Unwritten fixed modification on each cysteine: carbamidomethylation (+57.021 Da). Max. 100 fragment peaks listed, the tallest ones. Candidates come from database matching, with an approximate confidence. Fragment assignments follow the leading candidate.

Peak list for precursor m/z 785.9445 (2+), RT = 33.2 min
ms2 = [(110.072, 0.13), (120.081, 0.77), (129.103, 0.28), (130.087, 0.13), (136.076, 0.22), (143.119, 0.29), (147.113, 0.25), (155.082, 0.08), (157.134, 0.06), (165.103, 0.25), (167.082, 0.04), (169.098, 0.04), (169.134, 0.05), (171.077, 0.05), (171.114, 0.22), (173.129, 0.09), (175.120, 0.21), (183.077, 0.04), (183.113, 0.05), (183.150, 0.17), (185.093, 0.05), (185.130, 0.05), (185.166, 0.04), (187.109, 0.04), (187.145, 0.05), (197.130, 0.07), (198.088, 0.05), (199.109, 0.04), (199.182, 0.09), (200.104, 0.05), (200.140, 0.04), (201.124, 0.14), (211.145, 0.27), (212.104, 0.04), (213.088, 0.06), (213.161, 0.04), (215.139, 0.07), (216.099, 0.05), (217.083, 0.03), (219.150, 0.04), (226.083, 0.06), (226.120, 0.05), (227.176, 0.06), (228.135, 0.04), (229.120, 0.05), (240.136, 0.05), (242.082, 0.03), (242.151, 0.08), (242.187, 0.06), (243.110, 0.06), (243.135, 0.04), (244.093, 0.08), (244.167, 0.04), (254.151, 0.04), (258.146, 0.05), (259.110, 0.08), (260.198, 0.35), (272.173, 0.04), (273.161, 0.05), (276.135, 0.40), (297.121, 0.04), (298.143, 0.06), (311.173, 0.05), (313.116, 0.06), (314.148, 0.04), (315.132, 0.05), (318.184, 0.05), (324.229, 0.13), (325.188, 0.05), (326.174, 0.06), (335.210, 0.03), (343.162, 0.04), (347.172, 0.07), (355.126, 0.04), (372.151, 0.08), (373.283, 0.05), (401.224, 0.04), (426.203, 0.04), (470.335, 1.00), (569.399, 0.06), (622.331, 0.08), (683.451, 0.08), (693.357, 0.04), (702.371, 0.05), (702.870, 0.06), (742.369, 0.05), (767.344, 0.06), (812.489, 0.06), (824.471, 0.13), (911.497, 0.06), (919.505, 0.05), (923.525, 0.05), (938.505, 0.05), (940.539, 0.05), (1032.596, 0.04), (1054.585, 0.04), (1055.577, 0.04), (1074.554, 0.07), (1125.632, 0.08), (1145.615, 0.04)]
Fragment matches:
m/z 147.11: y1
m/z 260.20: y2
m/z 373.28: y3
m/z 470.34: y4
m/z 569.40: y5
m/z 683.45: y6
m/z 812.49: y7
m/z 940.54: y8
m/z 1054.59: y9
m/z 1125.63: y10
m/z 171.11: b2
m/z 318.18: b3
m/z 129.10: y1-H2O
m/z 130.09: y1-NH3
m/z 242.19: y2-H2O
m/z 923.53: y8-NH3
m/z 143.12: a2
m/z 311.17: internal NVP
m/z 314.15: internal QAN
m/z 324.23: internal PIL
m/z 343.16: internal ENV
m/z 347.17: internal FQA
m/z 372.15: internal NQE
m/z 120.08: immonium F
Peptide matches:
* AVFQANQENVPILK, probability 99%
Modified residues: none; Theoretical neutral mass: 1569.8515 Da; Precursor error: +14.6 ppm; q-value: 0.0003

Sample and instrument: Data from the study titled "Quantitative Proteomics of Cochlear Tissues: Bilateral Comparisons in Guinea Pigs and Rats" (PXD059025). Organisms in this study: Rattus norvegicus and Cavia porcellus. Sample details: run type: fraction series; material: cochlea (whole tissue); health: healthy; extract: SDS-PAGE in-gel trypsin digest; fraction: gel slice 2. The proteins underwent trypsin digestion. Fragment spectra were generated by HCD and measured on Q Exactive.